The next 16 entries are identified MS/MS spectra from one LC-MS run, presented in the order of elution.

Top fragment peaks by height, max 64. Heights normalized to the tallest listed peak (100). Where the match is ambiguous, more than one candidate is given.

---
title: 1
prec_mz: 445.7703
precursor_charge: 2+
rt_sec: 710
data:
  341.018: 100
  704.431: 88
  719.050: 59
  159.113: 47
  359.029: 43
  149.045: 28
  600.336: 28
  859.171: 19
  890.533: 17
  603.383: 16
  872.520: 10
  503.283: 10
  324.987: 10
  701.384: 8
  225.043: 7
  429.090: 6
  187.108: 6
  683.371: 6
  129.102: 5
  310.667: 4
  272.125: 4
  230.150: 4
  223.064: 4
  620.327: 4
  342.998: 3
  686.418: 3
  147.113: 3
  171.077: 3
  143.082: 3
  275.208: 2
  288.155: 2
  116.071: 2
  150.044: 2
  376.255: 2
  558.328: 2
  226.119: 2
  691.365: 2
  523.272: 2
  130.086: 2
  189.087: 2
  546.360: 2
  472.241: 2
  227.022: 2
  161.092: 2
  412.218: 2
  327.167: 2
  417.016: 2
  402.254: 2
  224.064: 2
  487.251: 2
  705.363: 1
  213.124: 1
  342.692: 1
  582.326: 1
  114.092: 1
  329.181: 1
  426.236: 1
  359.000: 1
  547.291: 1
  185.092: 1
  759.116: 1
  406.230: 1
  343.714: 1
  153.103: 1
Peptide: SVTGVATKK (confidence 99%)
Chemical formula: C38H71N11O13
Intensity explained: 33%
Species: Homo sapiens
Identified fragments: {"147.11": "y(1)", "275.21": "y(2)", "376.26": "y(3)", "546.36": "y(5)", "603.38": "y(6)", "704.43": "y(7)", "402.25": "y(8)++", "187.11": "b(2)", "288.16": "b(3)", "129.10": "y(1)-H2O", "130.09": "y(1)-NH3", "686.42": "y(7)-H2O", "343.71": "y(7)-H2O++", "327.17": "b(4)-H2O", "426.24": "b(5)-H2O", "159.11": "a(2)", "890.53": "p", "329.18": "internal TGVA"}
Probably mixed in: STTPPTSAK, 2+, precursor 445.24. Ions: b(2) 189.09, y(4) 406.23, y(5) 503.28, y(6) 600.34, y(7) 701.38

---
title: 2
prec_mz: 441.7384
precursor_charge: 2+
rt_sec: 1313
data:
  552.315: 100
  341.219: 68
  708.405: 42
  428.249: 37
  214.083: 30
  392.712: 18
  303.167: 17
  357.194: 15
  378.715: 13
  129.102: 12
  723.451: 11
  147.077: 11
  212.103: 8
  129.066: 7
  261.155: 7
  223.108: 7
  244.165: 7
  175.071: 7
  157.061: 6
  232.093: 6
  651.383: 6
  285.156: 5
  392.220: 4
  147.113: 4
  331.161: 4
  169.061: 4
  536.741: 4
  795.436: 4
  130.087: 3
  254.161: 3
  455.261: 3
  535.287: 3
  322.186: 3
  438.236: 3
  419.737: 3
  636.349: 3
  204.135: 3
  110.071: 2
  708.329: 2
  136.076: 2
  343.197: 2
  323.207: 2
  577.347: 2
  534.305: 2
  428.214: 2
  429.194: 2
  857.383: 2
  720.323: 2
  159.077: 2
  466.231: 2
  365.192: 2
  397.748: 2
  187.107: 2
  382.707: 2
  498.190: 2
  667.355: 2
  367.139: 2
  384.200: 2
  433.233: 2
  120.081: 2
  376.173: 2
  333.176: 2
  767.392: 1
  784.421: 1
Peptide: SSGVPNPPK (confidence 99%)
Chemical formula: C38H63N11O13
Intensity explained: 64%
Species: Homo sapiens
Identified fragments: {"147.11": "y(1)", "244.17": "y(2)", "341.22": "y(3)", "455.26": "y(4)", "552.32": "y(5)", "651.38": "y(6)", "708.41": "y(7)", "795.44": "y(8)", "175.07": "b(2)", "232.09": "b(3)", "331.16": "b(4)", "428.21": "b(5)", "129.10": "y(1)-H2O", "130.09": "y(1)-NH3", "323.21": "y(3)-H2O", "438.24": "y(4)-NH3", "535.29": "y(5)-NH3", "157.06": "b(2)-H2O", "214.08": "b(3)-H2O", "147.08": "a(2)", "303.17": "a(4)", "212.10": "internal PN"}

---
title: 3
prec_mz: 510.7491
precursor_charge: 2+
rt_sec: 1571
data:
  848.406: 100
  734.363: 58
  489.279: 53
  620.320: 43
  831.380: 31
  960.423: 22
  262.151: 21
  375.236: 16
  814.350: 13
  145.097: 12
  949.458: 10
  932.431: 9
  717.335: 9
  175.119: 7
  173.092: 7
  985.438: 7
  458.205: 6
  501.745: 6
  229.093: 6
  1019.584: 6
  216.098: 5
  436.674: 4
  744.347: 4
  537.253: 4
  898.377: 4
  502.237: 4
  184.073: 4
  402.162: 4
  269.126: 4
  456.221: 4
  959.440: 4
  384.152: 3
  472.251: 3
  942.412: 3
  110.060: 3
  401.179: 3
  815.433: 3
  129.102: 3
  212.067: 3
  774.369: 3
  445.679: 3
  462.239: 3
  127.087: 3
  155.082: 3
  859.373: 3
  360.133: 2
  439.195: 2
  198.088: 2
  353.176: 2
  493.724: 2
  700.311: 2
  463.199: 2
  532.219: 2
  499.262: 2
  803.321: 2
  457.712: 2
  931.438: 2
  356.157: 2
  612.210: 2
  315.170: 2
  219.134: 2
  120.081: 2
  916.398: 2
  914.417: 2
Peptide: ATNNMNLSR (confidence 99%)
Chemical formula: C39H69N15O15S
Intensity explained: 75%
Species: Homo sapiens
Identified fragments: {"175.12": "y(1)", "262.15": "y(2)", "375.24": "y(3)", "489.28": "y(4)", "620.32": "y(5)", "734.36": "y(6)", "848.41": "y(7)", "949.46": "y(8)", "173.09": "b(2)", "401.18": "b(4)", "532.22": "b(5)", "472.25": "y(4)-NH3", "717.34": "y(6)-NH3", "831.38": "y(7)-NH3", "931.44": "y(8)-H2O", "932.43": "y(8)-NH3", "155.08": "b(2)-H2O", "269.13": "b(3)-H2O", "384.15": "b(4)-NH3", "145.10": "a(2)", "501.75": "p-H2O++", "502.24": "p-NH3++", "198.09": "internal TN-H2O", "216.10": "internal TN", "229.09": "internal NN", "360.13": "internal NNM"}

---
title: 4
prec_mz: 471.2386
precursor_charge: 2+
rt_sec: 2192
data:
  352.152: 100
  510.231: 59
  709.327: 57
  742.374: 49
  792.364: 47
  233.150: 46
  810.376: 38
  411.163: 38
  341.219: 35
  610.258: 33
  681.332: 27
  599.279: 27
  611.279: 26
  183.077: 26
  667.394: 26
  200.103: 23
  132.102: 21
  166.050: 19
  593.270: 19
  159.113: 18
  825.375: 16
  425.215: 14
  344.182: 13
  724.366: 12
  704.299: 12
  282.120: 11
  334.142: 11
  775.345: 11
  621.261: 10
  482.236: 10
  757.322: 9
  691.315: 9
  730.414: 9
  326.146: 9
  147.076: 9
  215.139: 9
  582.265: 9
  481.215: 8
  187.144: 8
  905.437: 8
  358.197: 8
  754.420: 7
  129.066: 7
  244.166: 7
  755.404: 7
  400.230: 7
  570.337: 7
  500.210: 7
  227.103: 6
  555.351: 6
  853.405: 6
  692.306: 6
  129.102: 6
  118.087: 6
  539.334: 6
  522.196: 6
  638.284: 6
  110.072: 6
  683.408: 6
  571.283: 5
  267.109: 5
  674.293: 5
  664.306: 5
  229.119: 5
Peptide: AQSGHEVTL (confidence 99%)
Chemical formula: C39H64N12O15
Intensity explained: 45%
Species: Homo sapiens
Identified fragments: {"132.10": "y(1)", "233.15": "y(2)", "742.37": "y(7)", "200.10": "b(2)", "481.22": "b(5)", "610.26": "b(6)", "709.33": "b(7)", "810.38": "b(8)", "215.14": "y(2)-H2O", "724.37": "y(7)-H2O", "853.41": "y(8)-NH3", "183.08": "b(2)-NH3", "326.15": "b(4)-H2O", "691.32": "b(7)-H2O", "692.31": "b(7)-NH3", "792.36": "b(8)-H2O", "582.27": "a(6)", "681.33": "a(7)", "282.12": "internal SGH", "411.16": "internal SGHE", "110.07": "immonium H"}

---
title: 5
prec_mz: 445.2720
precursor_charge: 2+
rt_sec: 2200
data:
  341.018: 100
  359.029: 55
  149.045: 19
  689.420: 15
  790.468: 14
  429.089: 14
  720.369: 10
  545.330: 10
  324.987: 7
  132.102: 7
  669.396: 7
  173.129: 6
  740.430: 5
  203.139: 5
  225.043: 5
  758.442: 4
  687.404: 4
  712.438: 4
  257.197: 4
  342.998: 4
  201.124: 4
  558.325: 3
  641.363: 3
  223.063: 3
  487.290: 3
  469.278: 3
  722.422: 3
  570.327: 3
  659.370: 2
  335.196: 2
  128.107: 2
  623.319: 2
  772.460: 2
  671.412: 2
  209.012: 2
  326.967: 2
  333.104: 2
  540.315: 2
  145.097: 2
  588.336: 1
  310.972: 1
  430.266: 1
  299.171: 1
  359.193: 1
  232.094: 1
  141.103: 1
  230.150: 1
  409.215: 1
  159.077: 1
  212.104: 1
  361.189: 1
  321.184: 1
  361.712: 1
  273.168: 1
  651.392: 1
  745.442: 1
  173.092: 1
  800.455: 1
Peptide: VTKTVGTAL (confidence 98%)
Chemical formula: C39H72N10O13
Intensity explained: 21%
Species: Homo sapiens
Identified fragments: {"132.10": "y(1)", "203.14": "y(2)", "689.42": "y(7)", "790.47": "y(8)", "201.12": "b(2)", "430.27": "b(4)", "687.40": "b(7)", "758.44": "b(8)", "671.41": "y(7)-H2O", "772.46": "y(8)-H2O", "669.40": "b(7)-H2O", "740.43": "b(8)-H2O", "173.13": "a(2)", "359.19": "internal TVGT"}

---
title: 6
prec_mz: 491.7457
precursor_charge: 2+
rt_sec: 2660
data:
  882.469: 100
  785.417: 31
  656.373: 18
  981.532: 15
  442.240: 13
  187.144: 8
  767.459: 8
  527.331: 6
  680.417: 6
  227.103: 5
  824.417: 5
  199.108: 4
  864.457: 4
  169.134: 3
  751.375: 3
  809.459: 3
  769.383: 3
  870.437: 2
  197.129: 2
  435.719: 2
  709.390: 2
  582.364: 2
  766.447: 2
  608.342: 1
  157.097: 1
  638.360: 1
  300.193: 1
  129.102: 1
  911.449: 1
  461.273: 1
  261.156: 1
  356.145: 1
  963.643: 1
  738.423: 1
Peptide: ASDTFSGIGK (confidence 90%)
Chemical formula: C42H67N11O16
Intensity explained: 5%
Species: Homo sapiens
Identified fragments: {"461.27": "y(5)", "608.34": "y(6)", "709.39": "y(7)", "824.42": "y(8)", "911.45": "y(9)", "129.10": "y(1)-H2O", "300.19": "y(3)-NH3"}
Probably mixed in: VPEEARPAL, 2+, precursor 491.27. Ions: b(2) 197.13, y(5) 527.33, y(6) 656.37, y(7) 785.42, y(8) 882.47

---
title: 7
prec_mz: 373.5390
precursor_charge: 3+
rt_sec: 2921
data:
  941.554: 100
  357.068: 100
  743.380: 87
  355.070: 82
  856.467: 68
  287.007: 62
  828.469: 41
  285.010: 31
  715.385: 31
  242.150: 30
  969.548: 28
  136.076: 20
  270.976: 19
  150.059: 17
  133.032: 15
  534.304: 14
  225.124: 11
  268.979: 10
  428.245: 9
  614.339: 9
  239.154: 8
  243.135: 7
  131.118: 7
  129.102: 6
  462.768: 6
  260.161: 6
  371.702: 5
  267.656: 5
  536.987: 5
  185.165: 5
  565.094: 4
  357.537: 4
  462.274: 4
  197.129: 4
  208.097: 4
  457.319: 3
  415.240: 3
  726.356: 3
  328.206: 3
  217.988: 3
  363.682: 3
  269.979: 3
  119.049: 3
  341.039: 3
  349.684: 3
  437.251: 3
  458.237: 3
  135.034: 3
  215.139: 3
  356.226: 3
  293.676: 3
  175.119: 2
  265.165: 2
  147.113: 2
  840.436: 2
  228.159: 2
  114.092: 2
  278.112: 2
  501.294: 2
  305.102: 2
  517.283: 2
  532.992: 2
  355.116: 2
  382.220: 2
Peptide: RTAERELLM (confidence 95%)
Chemical formula: C46H83N15O15S
Intensity explained: 42%
Species: Homo sapiens
Identified fragments: {"150.06": "y(1)", "458.24": "b(4)", "614.34": "b(5)", "743.38": "b(6)", "856.47": "b(7)", "969.55": "b(8)", "726.36": "b(6)-NH3", "363.68": "b(6)-NH3++", "715.39": "a(6)", "828.47": "a(7)", "941.55": "a(8)"}

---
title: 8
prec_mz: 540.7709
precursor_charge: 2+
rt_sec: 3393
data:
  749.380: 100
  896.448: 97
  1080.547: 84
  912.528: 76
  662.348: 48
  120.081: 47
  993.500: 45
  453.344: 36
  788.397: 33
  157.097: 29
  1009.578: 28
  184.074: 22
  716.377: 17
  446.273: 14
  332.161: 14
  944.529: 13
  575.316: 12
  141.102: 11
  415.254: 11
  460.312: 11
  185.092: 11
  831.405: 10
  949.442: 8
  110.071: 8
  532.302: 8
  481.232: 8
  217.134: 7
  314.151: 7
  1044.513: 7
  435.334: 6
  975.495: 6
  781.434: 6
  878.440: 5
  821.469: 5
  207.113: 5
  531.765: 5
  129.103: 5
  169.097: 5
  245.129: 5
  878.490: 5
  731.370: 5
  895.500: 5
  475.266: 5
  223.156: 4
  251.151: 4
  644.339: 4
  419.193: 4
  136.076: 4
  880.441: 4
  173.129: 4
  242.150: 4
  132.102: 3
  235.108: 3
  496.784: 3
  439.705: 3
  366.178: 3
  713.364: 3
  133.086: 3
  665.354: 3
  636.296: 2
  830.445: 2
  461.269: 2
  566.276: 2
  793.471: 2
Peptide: SPFSSESRAL (confidence 99%)
Chemical formula: C46H73N13O17
Intensity explained: 51%
Species: Homo sapiens
Identified fragments: {"132.10": "y(1)", "446.27": "y(4)", "575.32": "y(5)", "662.35": "y(6)", "749.38": "y(7)", "896.45": "y(8)", "993.50": "y(9)", "185.09": "b(2)", "332.16": "b(3)", "419.19": "b(4)", "439.71": "b(8)++", "949.44": "b(9)", "644.34": "y(6)-H2O", "731.37": "y(7)-H2O", "878.44": "y(8)-H2O", "975.50": "y(9)-H2O", "314.15": "b(3)-H2O", "157.10": "a(2)", "531.77": "p-H2O++", "207.11": "internal FS-CO", "217.13": "internal PF-CO", "235.11": "internal FS", "245.13": "internal PF", "120.08": "immonium F"}

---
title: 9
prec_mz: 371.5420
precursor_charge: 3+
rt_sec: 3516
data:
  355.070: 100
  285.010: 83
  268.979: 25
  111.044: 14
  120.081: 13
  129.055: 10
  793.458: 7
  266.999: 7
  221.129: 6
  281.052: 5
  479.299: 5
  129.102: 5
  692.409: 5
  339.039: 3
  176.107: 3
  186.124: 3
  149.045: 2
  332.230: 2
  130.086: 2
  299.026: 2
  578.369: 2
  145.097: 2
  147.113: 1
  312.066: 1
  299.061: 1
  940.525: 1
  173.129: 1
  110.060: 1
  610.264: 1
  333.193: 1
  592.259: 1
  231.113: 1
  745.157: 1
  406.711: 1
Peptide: ATFTNVFGKK (confidence 90%)
Chemical formula: C52H81N13O14
Intensity explained: 14%
Species: Homo sapiens
Identified fragments: {"147.11": "y(1)", "332.23": "y(3)", "479.30": "y(4)", "578.37": "y(5)", "692.41": "y(6)", "793.46": "y(7)", "940.53": "y(8)", "129.10": "y(1)-H2O", "130.09": "y(1)-NH3", "145.10": "a(2)", "120.08": "immonium F"}

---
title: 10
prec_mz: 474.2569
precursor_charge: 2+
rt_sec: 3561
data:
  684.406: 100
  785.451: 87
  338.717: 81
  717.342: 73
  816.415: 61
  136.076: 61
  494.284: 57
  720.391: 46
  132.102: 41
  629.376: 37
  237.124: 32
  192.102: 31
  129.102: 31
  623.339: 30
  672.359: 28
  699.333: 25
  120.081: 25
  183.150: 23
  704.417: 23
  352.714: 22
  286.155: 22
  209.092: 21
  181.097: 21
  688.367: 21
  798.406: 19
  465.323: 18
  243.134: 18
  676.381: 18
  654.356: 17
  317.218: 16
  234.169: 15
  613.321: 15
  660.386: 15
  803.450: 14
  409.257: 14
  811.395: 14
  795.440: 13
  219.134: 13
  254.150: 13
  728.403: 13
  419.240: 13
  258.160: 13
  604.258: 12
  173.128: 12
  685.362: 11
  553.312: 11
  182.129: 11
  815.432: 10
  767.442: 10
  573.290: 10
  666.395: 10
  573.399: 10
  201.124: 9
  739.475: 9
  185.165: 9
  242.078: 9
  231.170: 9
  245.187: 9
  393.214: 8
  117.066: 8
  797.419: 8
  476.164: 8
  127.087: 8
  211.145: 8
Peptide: GSDDTKLVI (confidence 99%)
Chemical formula: C40H70N10O16
Intensity explained: 20%
Species: Homo sapiens
Identified fragments: {"132.10": "y(1)", "231.17": "y(2)", "573.40": "y(5)", "803.45": "y(7)", "476.16": "b(5)", "604.26": "b(6)", "717.34": "b(7)", "816.42": "b(8)", "242.08": "b(3)-H2O", "699.33": "b(7)-H2O", "798.41": "b(8)-H2O", "117.07": "a(2)"}

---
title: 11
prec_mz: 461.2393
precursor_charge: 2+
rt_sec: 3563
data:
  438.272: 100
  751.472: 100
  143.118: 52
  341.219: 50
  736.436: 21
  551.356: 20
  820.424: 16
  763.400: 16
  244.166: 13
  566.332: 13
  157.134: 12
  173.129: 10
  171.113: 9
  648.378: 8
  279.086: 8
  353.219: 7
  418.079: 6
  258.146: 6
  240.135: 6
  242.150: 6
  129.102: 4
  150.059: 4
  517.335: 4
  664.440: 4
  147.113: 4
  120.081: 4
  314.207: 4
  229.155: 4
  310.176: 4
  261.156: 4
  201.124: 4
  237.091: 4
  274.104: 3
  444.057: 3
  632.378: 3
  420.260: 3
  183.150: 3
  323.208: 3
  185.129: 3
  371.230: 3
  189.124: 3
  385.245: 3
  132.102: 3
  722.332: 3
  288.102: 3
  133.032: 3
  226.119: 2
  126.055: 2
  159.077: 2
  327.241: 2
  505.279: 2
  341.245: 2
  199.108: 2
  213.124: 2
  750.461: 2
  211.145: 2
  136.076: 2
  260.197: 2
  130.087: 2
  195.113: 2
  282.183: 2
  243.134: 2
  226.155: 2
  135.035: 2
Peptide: TGDMSGLLK (confidence 90%)
Chemical formula: C38H68N10O14S
Intensity explained: 10%
Species: Homo sapiens
Identified fragments: {"147.11": "y(1)", "260.20": "y(2)", "517.34": "y(5)", "648.38": "y(6)", "763.40": "y(7)", "820.42": "y(8)", "159.08": "b(2)", "274.10": "b(3)", "129.10": "y(1)-H2O", "130.09": "y(1)-NH3"}

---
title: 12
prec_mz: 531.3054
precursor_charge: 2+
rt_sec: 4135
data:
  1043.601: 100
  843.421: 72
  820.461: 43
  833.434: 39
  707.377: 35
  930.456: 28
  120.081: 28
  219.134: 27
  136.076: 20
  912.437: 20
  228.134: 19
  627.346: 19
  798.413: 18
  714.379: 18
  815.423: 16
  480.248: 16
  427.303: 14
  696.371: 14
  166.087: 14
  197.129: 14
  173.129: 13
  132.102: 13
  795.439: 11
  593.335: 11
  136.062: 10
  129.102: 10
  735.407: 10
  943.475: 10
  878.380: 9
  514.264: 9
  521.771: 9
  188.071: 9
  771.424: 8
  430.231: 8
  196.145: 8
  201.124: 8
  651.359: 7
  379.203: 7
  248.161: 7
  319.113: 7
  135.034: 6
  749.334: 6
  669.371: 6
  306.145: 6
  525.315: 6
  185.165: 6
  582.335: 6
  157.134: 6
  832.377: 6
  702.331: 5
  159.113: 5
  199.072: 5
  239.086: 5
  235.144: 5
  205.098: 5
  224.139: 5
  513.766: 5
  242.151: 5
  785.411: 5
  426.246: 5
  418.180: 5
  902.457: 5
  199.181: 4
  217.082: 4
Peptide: QIINITMTK (confidence 90%)
Chemical formula: C46H84N12O14S
Intensity explained: 16%
Species: Homo sapiens
Identified fragments: {"248.16": "y(2)", "379.20": "y(3)", "480.25": "y(4)", "593.34": "y(5)", "707.38": "y(6)", "820.46": "y(7)", "242.15": "b(2)", "129.10": "y(1)-H2O", "224.14": "b(2)-H2O"}

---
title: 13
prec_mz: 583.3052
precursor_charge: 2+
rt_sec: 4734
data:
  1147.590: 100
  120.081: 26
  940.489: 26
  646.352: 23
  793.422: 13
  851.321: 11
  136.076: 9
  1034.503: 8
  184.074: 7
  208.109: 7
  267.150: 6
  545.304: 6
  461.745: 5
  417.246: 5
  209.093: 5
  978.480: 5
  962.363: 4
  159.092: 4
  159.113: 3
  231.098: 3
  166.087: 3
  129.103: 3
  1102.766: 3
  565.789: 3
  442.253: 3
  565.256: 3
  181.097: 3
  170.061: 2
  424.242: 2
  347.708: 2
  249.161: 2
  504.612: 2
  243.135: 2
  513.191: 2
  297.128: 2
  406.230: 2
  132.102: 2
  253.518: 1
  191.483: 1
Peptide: QPFFTQREL (confidence 99%)
Chemical formula: C54H80N14O15
Intensity explained: 40%
Species: Homo sapiens
Identified fragments: {"132.10": "y(1)", "417.25": "y(3)", "545.30": "y(4)", "646.35": "y(5)", "793.42": "y(6)", "940.49": "y(7)", "1034.50": "b(8)", "243.14": "y(2)-H2O", "461.75": "y(7)-H2O++", "208.11": "b(2)-H2O", "209.09": "b(2)-NH3", "120.08": "immonium F"}

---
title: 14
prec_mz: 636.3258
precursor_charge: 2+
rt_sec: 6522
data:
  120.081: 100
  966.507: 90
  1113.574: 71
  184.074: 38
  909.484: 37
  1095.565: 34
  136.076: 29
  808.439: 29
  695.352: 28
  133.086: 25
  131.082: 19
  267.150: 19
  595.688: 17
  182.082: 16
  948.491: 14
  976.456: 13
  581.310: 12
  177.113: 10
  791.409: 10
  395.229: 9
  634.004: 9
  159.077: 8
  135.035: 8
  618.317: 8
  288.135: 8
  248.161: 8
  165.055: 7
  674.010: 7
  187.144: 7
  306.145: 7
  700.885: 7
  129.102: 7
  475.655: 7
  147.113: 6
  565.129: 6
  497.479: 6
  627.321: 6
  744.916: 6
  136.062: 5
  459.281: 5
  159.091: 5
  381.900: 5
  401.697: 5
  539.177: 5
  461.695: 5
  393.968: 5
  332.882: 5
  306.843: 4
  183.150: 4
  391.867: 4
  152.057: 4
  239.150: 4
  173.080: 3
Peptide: SAFGTLNWFTK (confidence 99%)
Chemical formula: C61H86N14O16
Intensity explained: 62%
Species: Homo sapiens
Identified fragments: {"147.11": "y(1)", "248.16": "y(2)", "395.23": "y(3)", "581.31": "y(4)", "695.35": "y(5)", "808.44": "y(6)", "909.48": "y(7)", "966.51": "y(8)", "1113.57": "y(9)", "159.08": "b(2)", "306.15": "b(3)", "129.10": "y(1)-H2O", "791.41": "y(6)-NH3", "948.49": "y(8)-H2O", "1095.57": "y(9)-H2O", "288.14": "b(3)-H2O", "131.08": "a(2)", "627.32": "p-H2O++", "120.08": "immonium F", "159.09": "immonium W"}

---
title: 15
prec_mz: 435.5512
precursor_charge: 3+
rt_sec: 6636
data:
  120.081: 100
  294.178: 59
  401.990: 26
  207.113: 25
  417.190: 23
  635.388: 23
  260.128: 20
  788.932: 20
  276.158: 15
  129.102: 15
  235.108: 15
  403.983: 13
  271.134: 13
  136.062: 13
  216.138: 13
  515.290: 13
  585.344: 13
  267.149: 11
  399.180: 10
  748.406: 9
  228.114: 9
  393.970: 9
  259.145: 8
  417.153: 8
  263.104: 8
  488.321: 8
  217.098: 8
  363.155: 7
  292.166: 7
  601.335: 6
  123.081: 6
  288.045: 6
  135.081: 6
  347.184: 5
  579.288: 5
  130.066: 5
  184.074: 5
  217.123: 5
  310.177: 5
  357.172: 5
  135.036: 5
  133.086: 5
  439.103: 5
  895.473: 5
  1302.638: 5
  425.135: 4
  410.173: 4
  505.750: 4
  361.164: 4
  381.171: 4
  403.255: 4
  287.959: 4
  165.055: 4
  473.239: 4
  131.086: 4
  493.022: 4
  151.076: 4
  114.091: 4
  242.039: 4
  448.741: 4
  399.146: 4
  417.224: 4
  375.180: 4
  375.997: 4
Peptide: FFDFFKYKY (confidence 99%)
Chemical formula: C70H85N11O14
Intensity explained: 24%
Species: Homo sapiens
Identified fragments: {"310.18": "y(2)", "473.24": "y(3)", "601.34": "y(4)", "748.41": "y(5)", "895.47": "y(6)", "505.75": "y(7)++", "579.29": "y(8)++", "410.17": "b(3)", "292.17": "y(2)-H2O", "267.15": "a(2)", "120.08": "immonium F"}

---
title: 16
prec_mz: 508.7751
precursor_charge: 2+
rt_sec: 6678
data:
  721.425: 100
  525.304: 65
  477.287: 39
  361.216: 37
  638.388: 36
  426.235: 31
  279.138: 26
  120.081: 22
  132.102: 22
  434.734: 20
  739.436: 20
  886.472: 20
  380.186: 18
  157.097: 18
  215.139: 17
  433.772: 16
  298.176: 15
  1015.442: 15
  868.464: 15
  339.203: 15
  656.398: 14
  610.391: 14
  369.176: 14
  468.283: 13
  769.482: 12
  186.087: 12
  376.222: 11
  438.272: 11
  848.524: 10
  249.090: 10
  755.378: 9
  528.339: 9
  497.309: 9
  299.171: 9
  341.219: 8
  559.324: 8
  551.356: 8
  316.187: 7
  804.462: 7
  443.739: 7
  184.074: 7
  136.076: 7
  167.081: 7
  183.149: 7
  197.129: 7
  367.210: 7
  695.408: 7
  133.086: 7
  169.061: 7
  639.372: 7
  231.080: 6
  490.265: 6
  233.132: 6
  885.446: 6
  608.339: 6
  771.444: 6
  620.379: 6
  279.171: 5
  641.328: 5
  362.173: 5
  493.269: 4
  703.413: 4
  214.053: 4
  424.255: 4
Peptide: GQLLNDPFL (confidence 90%)
Chemical formula: C47H73N11O14
Intensity explained: 11%
Species: Homo sapiens
Identified fragments: {"132.10": "y(1)", "279.17": "y(2)", "376.22": "y(3)", "186.09": "b(2)", "299.17": "b(3)", "641.33": "b(6)", "885.45": "b(8)", "169.06": "b(2)-NH3", "120.08": "immonium F"}

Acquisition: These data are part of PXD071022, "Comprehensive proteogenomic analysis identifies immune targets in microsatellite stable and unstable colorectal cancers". Sampled organism(s): Homo sapiens. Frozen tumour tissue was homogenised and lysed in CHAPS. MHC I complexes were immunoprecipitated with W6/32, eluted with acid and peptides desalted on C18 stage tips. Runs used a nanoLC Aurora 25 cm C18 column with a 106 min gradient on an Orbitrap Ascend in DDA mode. The experiment did not involve protease digestion of the sample. Measured on Orbitrap Ascend.